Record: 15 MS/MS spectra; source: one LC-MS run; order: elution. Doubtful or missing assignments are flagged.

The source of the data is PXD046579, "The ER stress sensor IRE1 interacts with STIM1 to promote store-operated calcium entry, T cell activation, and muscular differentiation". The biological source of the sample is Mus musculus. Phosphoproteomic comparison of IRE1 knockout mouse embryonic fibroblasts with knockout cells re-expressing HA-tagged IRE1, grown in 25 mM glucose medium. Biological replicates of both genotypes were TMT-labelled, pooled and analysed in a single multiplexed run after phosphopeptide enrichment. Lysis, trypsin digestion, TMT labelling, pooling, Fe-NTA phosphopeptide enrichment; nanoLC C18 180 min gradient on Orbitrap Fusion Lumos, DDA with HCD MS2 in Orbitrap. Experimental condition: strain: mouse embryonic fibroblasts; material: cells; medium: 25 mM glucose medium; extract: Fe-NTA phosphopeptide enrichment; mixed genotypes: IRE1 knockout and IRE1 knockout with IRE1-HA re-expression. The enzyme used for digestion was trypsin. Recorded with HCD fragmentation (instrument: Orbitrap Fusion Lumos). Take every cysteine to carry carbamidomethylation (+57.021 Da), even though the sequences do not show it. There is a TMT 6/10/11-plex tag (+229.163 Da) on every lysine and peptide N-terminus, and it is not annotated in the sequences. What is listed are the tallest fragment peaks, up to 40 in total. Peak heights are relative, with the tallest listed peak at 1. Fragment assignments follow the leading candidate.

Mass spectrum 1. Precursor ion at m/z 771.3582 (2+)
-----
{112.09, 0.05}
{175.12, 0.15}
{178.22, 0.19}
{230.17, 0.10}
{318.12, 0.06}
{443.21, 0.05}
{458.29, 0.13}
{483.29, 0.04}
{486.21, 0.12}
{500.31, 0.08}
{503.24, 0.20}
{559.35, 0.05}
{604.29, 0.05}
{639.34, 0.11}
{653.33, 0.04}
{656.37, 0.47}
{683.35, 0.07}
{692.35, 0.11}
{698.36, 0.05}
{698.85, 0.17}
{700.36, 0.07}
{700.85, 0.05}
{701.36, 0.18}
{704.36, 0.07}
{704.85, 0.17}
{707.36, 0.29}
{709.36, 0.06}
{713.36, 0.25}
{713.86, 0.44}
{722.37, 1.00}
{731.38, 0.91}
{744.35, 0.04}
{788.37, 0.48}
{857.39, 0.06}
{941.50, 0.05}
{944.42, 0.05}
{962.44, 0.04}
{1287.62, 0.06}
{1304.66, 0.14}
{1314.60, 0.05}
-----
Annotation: 175.12 is y1+ +R | 503.24 is y4+ +PAC | 604.29 is y5+ +T | 788.37 is y7+ +PS | 500.31 is b3+ +GGR | 318.12 is y2-NH3+ | 486.21 is y4-NH3+ | 857.39 is y8-H3PO4+ | 944.42 is y9-H3PO4+ | 483.29 is b3-NH3+ | 656.37 is b5-H3PO4+ | 941.50 is b8-H3PO4+ | 722.37 is precursor-H3PO4++ | 112.09 is immonium R-NH3 | 230.17 is cleaved tag
Rank 1: GGRSS(+79.97)PSTPACR
Estimated confidence: confident
Explained intensity: 44%

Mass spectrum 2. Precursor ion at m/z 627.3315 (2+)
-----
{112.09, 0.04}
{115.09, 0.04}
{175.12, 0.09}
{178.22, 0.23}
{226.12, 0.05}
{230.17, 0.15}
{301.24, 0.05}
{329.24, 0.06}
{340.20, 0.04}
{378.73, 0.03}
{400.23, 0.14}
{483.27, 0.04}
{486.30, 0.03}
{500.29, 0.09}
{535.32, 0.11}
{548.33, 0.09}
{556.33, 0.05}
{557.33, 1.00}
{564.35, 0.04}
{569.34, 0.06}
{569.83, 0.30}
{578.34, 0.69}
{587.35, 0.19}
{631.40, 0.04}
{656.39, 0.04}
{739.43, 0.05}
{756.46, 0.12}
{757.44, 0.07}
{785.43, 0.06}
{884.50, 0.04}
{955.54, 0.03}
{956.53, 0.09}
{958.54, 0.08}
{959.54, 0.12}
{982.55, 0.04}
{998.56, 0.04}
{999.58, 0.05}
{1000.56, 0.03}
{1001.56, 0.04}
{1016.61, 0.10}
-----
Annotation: 175.12 is y1+ +R | 400.23 is y3+ +PQ | 329.24 is b1+ +V | 483.27 is y4-H3PO4+ | 656.39 is b4-NH3+ | 756.46 is b5-H3PO4+ | 378.73 is b5-H3PO4++ | 301.24 is a1+ | 578.34 is precursor-H3PO4++ | 112.09 is immonium R-NH3 | 230.17 is cleaved tag
Rank 1: VTSRT(+79.97)PQR
Estimated confidence: confident
Explained intensity: 31%

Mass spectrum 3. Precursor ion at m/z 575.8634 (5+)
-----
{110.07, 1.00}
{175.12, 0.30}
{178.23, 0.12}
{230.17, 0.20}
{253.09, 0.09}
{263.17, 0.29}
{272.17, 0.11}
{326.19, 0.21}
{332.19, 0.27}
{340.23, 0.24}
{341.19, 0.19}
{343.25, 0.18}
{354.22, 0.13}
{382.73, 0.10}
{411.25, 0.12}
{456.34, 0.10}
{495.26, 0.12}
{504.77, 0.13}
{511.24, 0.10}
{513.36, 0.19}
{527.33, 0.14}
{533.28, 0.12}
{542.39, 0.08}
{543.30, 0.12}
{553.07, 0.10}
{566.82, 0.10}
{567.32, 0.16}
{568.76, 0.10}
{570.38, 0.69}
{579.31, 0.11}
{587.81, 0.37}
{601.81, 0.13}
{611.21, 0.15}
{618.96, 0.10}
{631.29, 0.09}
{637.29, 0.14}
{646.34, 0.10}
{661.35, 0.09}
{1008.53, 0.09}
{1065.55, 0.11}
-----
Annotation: 175.12 is y1+ +R | 263.17 is y4++ +PPR | 343.25 is b1+ +L | 456.34 is b2+ +L | 513.36 is b3+ +G | 570.38 is b4+ +G | 354.22 is b5++ +H | 382.73 is b6++ +G | 1008.53 is b8+ +ED | 504.77 is b8++ | 1065.55 is b9+ +G | 533.28 is b9++ | 601.81 is b10++ +H | 411.25 is y3-NH3+ | 341.19 is y6-H3PO4++ | 542.39 is a4+ | 253.09 is int(HD) | 110.07 is immonium H | 230.17 is cleaved tag
Rank 1: LLGGHGEDGHFHHDDQDSS(+79.97)PPRR
Estimated confidence: leaning
Competing matches: LLGGHGEDGHFHHDDQDS(+79.97)SPPRR, doubtful
Same sequence; the site is what is uncertain.

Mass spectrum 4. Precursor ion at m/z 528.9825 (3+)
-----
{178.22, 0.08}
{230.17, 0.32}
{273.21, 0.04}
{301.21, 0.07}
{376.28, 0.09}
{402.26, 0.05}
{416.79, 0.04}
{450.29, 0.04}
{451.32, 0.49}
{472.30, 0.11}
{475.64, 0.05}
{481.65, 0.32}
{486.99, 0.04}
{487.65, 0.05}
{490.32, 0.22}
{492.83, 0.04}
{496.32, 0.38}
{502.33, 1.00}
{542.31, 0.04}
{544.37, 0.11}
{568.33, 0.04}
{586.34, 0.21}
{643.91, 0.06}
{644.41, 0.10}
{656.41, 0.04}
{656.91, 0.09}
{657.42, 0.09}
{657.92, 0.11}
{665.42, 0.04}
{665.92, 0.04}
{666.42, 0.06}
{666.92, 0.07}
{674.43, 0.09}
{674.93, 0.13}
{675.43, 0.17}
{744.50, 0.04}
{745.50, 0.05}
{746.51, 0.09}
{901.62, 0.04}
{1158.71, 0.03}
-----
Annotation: 376.28 is y1+ +K | 901.62 is y4+ +PAK | 451.32 is y4++ | 301.21 is b1+ +A | 402.26 is b2+ +T | 492.83 is y5-H3PO4++ | 586.34 is b4-H3PO4+ | 273.21 is a1+ | 496.32 is precursor-H3PO4+++ | 230.17 is cleaved tag
Rank 1: ATTT(+79.97)PAKK
Estimated confidence: fairly confident
Explained intensity: 33%

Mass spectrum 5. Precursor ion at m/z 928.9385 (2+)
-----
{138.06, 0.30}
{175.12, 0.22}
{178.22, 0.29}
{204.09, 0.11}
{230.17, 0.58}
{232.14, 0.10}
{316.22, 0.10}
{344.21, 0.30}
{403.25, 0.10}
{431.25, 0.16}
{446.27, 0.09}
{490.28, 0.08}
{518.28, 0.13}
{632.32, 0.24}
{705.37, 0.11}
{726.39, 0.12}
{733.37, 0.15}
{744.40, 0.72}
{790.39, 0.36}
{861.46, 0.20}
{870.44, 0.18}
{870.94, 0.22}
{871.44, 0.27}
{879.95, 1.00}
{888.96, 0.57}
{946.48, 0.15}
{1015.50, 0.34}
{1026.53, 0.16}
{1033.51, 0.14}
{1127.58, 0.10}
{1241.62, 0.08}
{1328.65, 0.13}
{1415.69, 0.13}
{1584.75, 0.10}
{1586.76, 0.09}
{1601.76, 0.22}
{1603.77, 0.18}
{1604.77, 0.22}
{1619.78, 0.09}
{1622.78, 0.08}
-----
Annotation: 175.12 is y1+ +R | 232.14 is y2+ +G | 446.27 is y4+ +TI | 744.40 is y7+ +PSN | 344.21 is b1+ +N | 431.25 is b2+ +S | 518.28 is b3+ +S | 632.32 is b4+ +N | 733.37 is b5+ +T | 790.39 is b6+ +G | 946.48 is b8+ +VG | 726.39 is y7-H2O+ | 870.44 is y9-H3PO4+ | 1026.53 is y11-H3PO4+ | 1127.58 is y12-H3PO4+ | 1241.62 is y13-H3PO4+ | 1328.65 is y14-H3PO4+ | 1415.69 is y15-H3PO4+ | 871.44 is b7-H2O+ | 1015.50 is b9-H3PO4+ | 316.22 is a1+ | 403.25 is a2+ | 490.28 is a3+ | 705.37 is a5+ | 879.95 is precursor-H3PO4++ | 230.17 is cleaved tag
Rank 1: NSSNTGVGS(+79.97)PSNTIGR
Estimated confidence: leaning
Competing matches: NSSNTGVGSPS(+79.97)NTIGR, doubtful
Same sequence; the site is what is uncertain.

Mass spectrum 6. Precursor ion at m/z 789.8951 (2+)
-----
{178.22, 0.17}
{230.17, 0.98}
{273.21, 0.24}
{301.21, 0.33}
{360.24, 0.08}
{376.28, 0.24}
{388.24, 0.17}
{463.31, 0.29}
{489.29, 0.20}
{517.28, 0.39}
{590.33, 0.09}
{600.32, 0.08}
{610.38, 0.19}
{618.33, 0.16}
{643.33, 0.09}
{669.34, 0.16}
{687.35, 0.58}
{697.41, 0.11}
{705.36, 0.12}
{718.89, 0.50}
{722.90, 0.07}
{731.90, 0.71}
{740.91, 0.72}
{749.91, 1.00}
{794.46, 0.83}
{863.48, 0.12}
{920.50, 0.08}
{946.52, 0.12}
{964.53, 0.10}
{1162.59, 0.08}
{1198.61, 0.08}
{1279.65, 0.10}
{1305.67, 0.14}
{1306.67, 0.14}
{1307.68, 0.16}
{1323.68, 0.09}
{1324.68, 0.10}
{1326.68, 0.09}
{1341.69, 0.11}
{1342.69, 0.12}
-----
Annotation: 376.28 is y1+ +K | 463.31 is y2+ +S | 610.38 is y3+ +F | 697.41 is y4+ +S | 794.46 is y5+ +P | 301.21 is b1+ +A | 388.24 is b2+ +S | 517.28 is b3+ +E | 618.33 is b4+ +T | 863.48 is y6-H3PO4+ | 964.53 is y7-H3PO4+ | 600.32 is b4-H2O+ | 687.35 is b5-H3PO4+ | 273.21 is a1+ | 360.24 is a2+ | 489.29 is a3+ | 590.33 is a4+ | 740.91 is precursor-H3PO4++ | 230.17 is cleaved tag
Rank 1: ASETS(+79.97)PSFSK
Estimated confidence: confident
Explained intensity: 58%

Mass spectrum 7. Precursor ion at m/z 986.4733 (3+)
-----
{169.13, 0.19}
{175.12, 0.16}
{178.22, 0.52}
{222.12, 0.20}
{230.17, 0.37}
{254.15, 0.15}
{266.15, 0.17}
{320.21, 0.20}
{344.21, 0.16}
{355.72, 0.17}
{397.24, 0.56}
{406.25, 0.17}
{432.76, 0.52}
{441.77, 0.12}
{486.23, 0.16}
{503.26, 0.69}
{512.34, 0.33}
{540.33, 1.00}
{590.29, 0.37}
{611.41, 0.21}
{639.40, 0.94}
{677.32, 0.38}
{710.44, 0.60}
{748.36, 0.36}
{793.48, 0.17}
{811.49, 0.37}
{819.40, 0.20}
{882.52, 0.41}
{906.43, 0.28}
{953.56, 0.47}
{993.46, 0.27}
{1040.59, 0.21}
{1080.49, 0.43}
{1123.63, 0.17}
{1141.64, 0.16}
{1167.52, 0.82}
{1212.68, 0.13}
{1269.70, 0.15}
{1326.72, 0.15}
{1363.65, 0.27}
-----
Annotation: 175.12 is y1+ +R | 503.26 is y5+ | 590.29 is y6+ +S | 677.32 is y7+ +S | 748.36 is y8+ +A | 819.40 is y9+ +A | 906.43 is y10+ +S | 993.46 is y11+ +S | 1080.49 is y12+ +S | 1167.52 is y13+ +S | 1363.65 is y15+ +PV | 344.21 is b2+ +GG | 540.33 is b4+ +PV | 639.40 is b5+ +V | 710.44 is b6+ +A | 811.49 is b7+ +T | 882.52 is b8+ +A | 953.56 is b9+ +A | 1040.59 is b10+ +S | 1141.64 is b11+ +T | 1212.68 is b12+ +A | 1269.70 is b13+ +G | 1326.72 is b14+ +G | 486.23 is y5-NH3+ | 793.48 is b7-H2O+ | 1123.63 is b11-H2O+ | 512.34 is a4+ | 611.41 is a5+ | 254.15 is int(GPV) | 230.17 is cleaved tag
Rank 1: GGPVVATAASTAGGTS(+79.97)PVSSSSAASSPSSGR
Estimated confidence: fairly confident
Competing matches: GGPVVATAASTAGGT(+79.97)SPVSSSSAASSPSSGR, doubtful
Same sequence; the site is what is uncertain.
Explained intensity: 79%

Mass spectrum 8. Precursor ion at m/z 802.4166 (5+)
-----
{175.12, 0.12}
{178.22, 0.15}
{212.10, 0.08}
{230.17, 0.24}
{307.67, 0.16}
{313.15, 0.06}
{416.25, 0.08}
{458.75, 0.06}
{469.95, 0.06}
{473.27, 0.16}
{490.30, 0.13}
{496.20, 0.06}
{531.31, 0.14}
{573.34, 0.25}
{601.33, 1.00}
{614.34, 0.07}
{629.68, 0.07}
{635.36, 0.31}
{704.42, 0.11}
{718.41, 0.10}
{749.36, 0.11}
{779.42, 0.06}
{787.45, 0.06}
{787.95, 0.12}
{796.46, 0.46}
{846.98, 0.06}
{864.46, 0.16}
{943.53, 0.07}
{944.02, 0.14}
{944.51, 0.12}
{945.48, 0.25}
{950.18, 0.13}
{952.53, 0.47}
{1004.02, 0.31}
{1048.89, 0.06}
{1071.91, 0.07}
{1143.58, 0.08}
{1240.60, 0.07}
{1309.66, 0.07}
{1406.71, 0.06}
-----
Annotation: 175.12 is y1+ +R | 614.34 is y5+ | 307.67 is y5++ | 704.42 is y10++ | 469.95 is y10+++ | 796.46 is y12++ +PS | 531.31 is y12+++ | 846.98 is y13++ +T | 952.53 is y15++ +PN | 635.36 is y15+++ | 950.18 is y24+++ | 416.25 is b1+ +W | 473.27 is b2+ +G | 601.33 is b3+ +Q | 787.45 is y12-H2O++ | 787.95 is y12-NH3++ | 943.53 is y15-H2O++ | 944.02 is y15-NH3++ | 864.46 is b6-H3PO4+ | 1004.02 is b17-H3PO4++ | 573.34 is a3+ | 212.10 is int(PN) | 313.15 is int(PNT) | 496.20 is int(PPDAD) | 230.17 is cleaved tag
Rank 1: WGQPPS(+79.97)PTPVPRPPDADPNTPSPKPLEGRPER
Estimated confidence: leaning
Competing matches: WGQPPSPT(+79.97)PVPRPPDADPNTPSPKPLEGRPER, doubtful
Same sequence; the site is what is uncertain.

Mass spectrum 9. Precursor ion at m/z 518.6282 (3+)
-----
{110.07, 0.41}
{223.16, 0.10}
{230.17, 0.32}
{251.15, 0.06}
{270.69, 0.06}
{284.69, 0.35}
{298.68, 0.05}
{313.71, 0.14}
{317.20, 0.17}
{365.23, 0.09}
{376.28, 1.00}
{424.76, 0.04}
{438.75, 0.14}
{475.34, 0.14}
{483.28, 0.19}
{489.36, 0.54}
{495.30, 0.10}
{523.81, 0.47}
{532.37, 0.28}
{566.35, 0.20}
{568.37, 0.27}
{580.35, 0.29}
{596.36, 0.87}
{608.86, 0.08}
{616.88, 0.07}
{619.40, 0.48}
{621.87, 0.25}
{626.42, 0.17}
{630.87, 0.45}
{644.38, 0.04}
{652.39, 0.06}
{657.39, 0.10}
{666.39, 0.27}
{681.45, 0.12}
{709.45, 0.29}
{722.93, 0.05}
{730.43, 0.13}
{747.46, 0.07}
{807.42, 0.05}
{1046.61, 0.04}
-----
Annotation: 376.28 is y1+ +K | 475.34 is y2+ +V | 532.37 is y3+ +G | 619.40 is y4+ +S | 747.46 is y5+ +Q | 317.20 is b1+ +S | 807.42 is b5+ | 730.43 is y5-NH3+ | 365.23 is y5-H2O++ | 483.28 is b3-H3PO4+ | 596.36 is b4-H3PO4+ | 709.45 is b5-H3PO4+ | 230.17 is cleaved tag
Rank 1: SPS(+79.97)LLQSGVK
Estimated confidence: fairly confident
Explained intensity: 45%

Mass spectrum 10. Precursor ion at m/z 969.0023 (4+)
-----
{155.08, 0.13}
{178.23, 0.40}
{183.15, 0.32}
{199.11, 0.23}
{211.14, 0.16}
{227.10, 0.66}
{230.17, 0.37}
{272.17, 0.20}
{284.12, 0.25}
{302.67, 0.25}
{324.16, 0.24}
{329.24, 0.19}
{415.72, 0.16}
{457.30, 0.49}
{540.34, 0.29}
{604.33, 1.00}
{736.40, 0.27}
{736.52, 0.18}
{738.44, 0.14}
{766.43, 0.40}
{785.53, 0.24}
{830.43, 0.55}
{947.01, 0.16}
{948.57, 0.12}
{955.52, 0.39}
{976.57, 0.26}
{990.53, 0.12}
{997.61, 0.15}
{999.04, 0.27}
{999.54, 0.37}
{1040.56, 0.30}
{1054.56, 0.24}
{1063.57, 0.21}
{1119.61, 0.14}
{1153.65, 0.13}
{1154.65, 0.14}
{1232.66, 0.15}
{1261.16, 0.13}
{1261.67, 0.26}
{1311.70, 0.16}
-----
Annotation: 272.17 is y2+ +PR | 785.53 is y4+ +RK | 997.61 is y6+ +PD | 329.24 is b1+ +V | 457.30 is b2+ +Q | 604.33 is b3+ +M(+15.99) | 830.43 is b5+ +PE | 1040.56 is b7+ +PL | 1153.65 is b8+ +L | 955.52 is y15-H3PO4++ | 999.04 is y16-H3PO4++ | 1119.61 is y18-H3PO4++ | 1232.66 is y20-H3PO4++ | 1261.16 is y21-H3PO4++ | 540.34 is b3-CH4SO+ | 766.43 is b5-CH4SO+ | 976.57 is b7-CH4SO+ | 155.08 is int(GP) | 183.15 is int(PL-CO) | 199.11 is int(PT) | 211.14 is int(PL) | 227.10 is int(PE) | 284.12 is int(GPE) | 324.16 is int(PEP) | 230.17 is cleaved tag | 999.54 is y16-H3PO4++ 13C | 1154.65 is b8+ 13C | 1261.67 is y21-H3PO4++ 13C
Rank 1: VQM(+15.99)PEPLLTGPEIQSPTSTEQSVT(+79.97)PDRKPR
Estimated confidence: doubtful
Competing matches: VQM(+15.99)PEPLLTGPEIQSPTSTEQS(+79.97)VTPDRKPR, doubtful; VQM(+15.99)PEPLLTGPEIQSPTS(+79.97)TEQSVTPDRKPR, doubtful; VQM(+15.99)PEPLLTGPEIQSPT(+79.97)STEQSVTPDRKPR, doubtful
Same sequence; the site is what is uncertain.

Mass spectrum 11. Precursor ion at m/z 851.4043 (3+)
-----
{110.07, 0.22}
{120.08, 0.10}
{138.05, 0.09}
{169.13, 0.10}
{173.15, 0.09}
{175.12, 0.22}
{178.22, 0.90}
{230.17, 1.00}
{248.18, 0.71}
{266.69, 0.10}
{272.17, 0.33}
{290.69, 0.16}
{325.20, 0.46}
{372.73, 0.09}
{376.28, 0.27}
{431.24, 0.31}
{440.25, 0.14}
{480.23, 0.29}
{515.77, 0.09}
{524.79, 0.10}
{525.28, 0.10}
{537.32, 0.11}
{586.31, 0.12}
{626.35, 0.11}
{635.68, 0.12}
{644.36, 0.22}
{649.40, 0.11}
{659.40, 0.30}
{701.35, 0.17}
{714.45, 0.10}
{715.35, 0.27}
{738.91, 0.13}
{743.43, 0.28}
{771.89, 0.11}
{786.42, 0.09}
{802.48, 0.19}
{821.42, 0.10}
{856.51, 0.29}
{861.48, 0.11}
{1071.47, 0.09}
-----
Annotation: 175.12 is y1+ +R | 272.17 is y2+ +P | 290.69 is b3++ +RPP | 480.23 is b6++ +S(+79.97)PD | 586.31 is b8++ +VI | 525.28 is y5-H3PO4+ | 1071.47 is y10-H3PO4+ | 649.40 is b4-H3PO4+ | 325.20 is b4-H3PO4++ | 861.48 is b6-H3PO4+ | 431.24 is b6-H3PO4++ | 537.32 is b8-H3PO4++ | 230.17 is cleaved tag
Rank 1: RPPS(+79.97)PDVIVLSDSEQPSS(+79.97)PR
Estimated confidence: tentative
Competing matches: RPPS(+79.97)PDVIVLSDSEQPS(+79.97)SPR, doubtful
Same sequence; the site is what is uncertain.

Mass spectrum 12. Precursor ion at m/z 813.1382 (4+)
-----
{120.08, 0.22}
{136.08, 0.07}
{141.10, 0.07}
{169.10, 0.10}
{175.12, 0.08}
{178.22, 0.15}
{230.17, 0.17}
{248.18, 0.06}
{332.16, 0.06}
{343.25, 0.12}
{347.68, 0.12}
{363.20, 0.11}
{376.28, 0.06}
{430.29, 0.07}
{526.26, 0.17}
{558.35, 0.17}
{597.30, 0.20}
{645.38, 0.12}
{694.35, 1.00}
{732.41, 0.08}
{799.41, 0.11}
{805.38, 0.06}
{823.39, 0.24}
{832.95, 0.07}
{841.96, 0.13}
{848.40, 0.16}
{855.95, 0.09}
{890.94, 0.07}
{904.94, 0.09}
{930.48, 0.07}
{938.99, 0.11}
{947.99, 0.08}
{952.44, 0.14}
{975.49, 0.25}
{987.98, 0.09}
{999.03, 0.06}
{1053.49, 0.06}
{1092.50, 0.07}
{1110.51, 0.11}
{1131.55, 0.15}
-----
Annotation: 175.12 is y1+ +R | 363.20 is y3+ +ST | 526.26 is y4+ +Y | 597.30 is y5+ +A | 694.35 is y6+ +P | 347.68 is y6++ | 823.39 is y7+ +E | 952.44 is y8+ +E | 1053.49 is y9+ +T | 1110.51 is y10+ +G | 343.25 is b1+ +L | 430.29 is b2+ +S | 558.35 is b3+ +Q | 645.38 is b4+ +S | 732.41 is b5+ +S | 975.49 is b7+ +QD | 848.40 is b13++ | 904.94 is b14++ +L | 805.38 is y7-H2O+ | 1092.50 is y10-H2O+ | 1131.55 is b9-H3PO4+ | 799.41 is b13-H3PO4++ | 855.95 is b14-H3PO4++ | 947.99 is b16-H3PO4++ | 987.98 is b16-H2O++ | 141.10 is int(PA-CO) | 169.10 is int(PA) | 332.16 is int(PSF) | 120.08 is immonium F | 136.08 is immonium Y | 230.17 is cleaved tag
Rank 1: LSQSSQDSS(+79.97)PVRNLPSFGTEEPAYSTR
Estimated confidence: fairly confident
Competing matches: LSQSSQDS(+79.97)SPVRNLPSFGTEEPAYSTR, doubtful
Same sequence; the site is what is uncertain.
Explained intensity: 86%

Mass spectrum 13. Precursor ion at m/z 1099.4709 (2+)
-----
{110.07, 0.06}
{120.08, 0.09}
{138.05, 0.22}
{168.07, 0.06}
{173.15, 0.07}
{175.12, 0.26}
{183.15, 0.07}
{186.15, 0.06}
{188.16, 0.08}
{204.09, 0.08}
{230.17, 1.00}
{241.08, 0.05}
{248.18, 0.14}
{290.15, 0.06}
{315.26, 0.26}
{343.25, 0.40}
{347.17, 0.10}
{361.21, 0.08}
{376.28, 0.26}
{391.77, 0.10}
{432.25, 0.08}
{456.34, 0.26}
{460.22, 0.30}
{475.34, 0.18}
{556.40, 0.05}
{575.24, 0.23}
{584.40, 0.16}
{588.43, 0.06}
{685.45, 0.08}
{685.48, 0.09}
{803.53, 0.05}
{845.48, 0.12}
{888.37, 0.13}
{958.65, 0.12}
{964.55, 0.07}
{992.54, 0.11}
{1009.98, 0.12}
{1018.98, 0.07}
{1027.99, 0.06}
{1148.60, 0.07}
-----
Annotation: 175.12 is y1+ +R | 290.15 is y2+ +D | 343.25 is b1+ +L | 456.34 is b2+ +L | 584.40 is b3+ +Q | 685.45 is b4+ +T | 845.48 is b5+ +C | 992.54 is b6+ +F | 460.22 is y4-CH4SO+ | 575.24 is y5-CH4SO+ | 888.37 is y8-CH4SO+ | 1148.60 is b8-H3PO4+ | 315.26 is a1+ | 556.40 is a3+ | 964.55 is a6+ | 120.08 is immonium F | 230.17 is cleaved tag
Rank 1: LLQTCFSS(+79.97)PTDDSM(+15.99)DR
Estimated confidence: tentative
Competing matches: LLQTCFS(+79.97)SPTDDSM(+15.99)DR, doubtful; LLQTCFSSPTDDS(+79.97)M(+15.99)DR, doubtful; LLQTCFSSPT(+79.97)DDSM(+15.99)DR, doubtful
Same sequence; the site is what is uncertain.

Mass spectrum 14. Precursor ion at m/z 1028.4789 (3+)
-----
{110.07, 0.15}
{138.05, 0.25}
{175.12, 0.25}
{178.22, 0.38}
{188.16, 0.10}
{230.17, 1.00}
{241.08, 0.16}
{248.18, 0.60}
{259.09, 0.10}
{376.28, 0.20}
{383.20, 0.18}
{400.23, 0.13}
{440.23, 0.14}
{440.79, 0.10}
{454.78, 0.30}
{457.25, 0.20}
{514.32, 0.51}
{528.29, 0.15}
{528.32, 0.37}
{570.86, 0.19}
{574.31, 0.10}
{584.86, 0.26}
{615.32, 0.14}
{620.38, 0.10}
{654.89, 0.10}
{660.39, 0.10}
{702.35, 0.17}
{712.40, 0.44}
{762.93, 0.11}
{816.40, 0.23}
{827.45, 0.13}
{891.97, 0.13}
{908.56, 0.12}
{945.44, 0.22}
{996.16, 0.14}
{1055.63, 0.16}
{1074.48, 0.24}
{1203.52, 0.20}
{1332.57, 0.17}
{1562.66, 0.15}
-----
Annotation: 175.12 is y1+ +R | 400.23 is y4+ +PGA | 457.25 is y5+ +G | 528.29 is y6+ +A | 615.32 is y7+ +S | 702.35 is y8+ +S | 816.40 is y9+ +N | 945.44 is y10+ +E | 1074.48 is y11+ +E | 1203.52 is y12+ +E | 1332.57 is y13+ +E | 1562.66 is y15+ +TE | 908.56 is b4+ | 454.78 is b4++ | 1055.63 is b5+ +F | 528.32 is b5++ | 584.86 is b6++ +L | 620.38 is b7++ +A | 383.20 is y4-NH3+ | 440.23 is y5-NH3+ | 654.89 is b8-H3PO4++ | 712.40 is b9-H3PO4++ | 762.93 is b10-H3PO4++ | 827.45 is b11-H3PO4++ | 891.97 is b12-H3PO4++ | 241.08 is int(EE-H2O) | 259.09 is int(EE) | 230.17 is cleaved tag
Rank 1: SKFSFLAS(+79.97)DTEEEEENSSAGPGAR
Estimated confidence: confident
Explained intensity: 68%

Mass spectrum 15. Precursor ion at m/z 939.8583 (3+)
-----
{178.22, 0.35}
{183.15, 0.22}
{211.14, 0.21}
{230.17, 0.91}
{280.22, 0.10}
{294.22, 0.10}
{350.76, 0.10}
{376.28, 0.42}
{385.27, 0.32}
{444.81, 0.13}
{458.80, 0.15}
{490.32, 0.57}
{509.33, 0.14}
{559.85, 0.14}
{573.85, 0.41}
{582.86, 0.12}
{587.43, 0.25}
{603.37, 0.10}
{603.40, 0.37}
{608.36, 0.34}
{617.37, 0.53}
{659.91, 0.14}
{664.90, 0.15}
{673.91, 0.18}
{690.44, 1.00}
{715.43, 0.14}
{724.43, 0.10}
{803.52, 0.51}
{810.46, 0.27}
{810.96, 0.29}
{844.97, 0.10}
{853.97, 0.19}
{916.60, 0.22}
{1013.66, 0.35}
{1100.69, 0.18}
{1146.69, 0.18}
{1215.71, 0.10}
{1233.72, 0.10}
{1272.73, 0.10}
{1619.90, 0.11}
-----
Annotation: 376.28 is y1+ +K | 490.32 is y2+ +N | 603.40 is y3+ +L | 690.44 is y4+ +S | 803.52 is y5+ +L | 916.60 is y6+ +L | 458.80 is y6++ | 1013.66 is y7+ +P | 1100.69 is y8+ +S | 1215.71 is y9+ +D | 608.36 is y9++ | 1272.73 is y10+ +G | 587.43 is b1+ +K | 294.22 is b1++ | 350.76 is b2++ +L | 385.27 is b3-H3PO4++ | 509.33 is b5-H3PO4++ | 1146.69 is b6-H3PO4+ | 573.85 is b6-H3PO4++ | 1233.72 is b7-H3PO4+ | 617.37 is b7-H3PO4++ | 673.91 is b8-H3PO4++ | 724.43 is b9-H3PO4++ | 1619.90 is b11-H3PO4+ | 810.46 is b11-H3PO4++ | 853.97 is b12-H3PO4++ | 183.15 is int(PL-CO) | 211.14 is int(PL) | 230.17 is cleaved tag | 810.96 is b11-H3PO4++ 13C
Rank 1: KLS(+79.97)FTESLTGDSPLLSLNK
Estimated confidence: fairly confident
Competing matches: KLSFT(+79.97)ESLTGDSPLLSLNK, doubtful
Same sequence; the site is what is uncertain.
Explained intensity: 86%